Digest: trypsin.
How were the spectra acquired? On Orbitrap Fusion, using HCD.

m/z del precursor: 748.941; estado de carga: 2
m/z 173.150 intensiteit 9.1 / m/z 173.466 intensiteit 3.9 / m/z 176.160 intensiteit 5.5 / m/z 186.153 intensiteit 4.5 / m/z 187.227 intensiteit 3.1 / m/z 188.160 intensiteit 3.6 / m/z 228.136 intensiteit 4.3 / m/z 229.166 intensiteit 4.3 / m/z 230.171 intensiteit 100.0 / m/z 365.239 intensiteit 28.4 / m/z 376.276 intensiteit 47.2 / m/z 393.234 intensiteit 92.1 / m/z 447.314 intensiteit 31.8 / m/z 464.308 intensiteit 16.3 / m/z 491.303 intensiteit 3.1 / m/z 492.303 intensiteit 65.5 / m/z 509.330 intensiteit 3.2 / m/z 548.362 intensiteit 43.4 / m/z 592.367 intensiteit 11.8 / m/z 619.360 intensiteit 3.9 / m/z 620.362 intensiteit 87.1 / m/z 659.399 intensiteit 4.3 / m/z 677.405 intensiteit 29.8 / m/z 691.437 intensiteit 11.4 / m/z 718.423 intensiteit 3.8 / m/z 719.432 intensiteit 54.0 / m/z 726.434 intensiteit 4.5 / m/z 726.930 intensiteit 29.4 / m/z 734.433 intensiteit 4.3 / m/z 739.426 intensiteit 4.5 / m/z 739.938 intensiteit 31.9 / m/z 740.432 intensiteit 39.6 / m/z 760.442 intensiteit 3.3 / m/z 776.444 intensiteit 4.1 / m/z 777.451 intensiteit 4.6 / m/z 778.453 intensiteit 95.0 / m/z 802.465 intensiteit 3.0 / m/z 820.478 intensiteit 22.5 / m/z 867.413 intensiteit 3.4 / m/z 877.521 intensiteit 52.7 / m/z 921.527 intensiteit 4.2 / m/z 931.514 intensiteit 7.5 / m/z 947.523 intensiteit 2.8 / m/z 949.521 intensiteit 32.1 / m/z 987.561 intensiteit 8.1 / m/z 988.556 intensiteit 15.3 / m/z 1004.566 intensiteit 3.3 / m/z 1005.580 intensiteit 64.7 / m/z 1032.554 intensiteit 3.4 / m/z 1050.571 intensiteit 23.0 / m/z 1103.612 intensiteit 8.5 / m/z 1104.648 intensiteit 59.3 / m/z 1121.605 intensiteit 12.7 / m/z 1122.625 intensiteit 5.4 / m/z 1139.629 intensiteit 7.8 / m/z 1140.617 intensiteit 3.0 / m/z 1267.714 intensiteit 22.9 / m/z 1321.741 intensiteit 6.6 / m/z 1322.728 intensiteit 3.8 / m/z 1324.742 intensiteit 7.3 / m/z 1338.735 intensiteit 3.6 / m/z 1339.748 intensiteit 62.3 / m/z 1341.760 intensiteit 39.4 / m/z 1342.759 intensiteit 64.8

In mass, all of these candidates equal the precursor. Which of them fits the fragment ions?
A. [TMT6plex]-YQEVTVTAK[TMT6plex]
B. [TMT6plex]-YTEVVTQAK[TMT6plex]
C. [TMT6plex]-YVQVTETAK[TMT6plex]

Which one? C, [TMT6plex]-YVQVTETAK[TMT6plex].

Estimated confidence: very high
Peak identities:
ion	m/z
y1+	376.276
y2+	447.314
y3+	548.362
y4+	677.405
y5+	778.453
y6+	877.521
y7+	1005.580
y8+	1104.648
b1+	393.234
b2+	492.303
b3+	620.362
b4+	719.432
b5+	820.478
b6+	949.521
b7+	1050.571
b8+	1121.605
y4-H2O+	659.399
y5-H2O+	760.442
y7-H2O+	987.561
y7-NH3+	988.556
b5-H2O+	802.465
b6-H2O+	931.514
b7-H2O+	1032.554
a1+	365.239
a2+	464.308
a3+	592.367
a4+	691.437
a6+	921.527
p-H2O++	739.938
p-NH3++	740.432
int. VQ	228.136
cleaved tag	230.171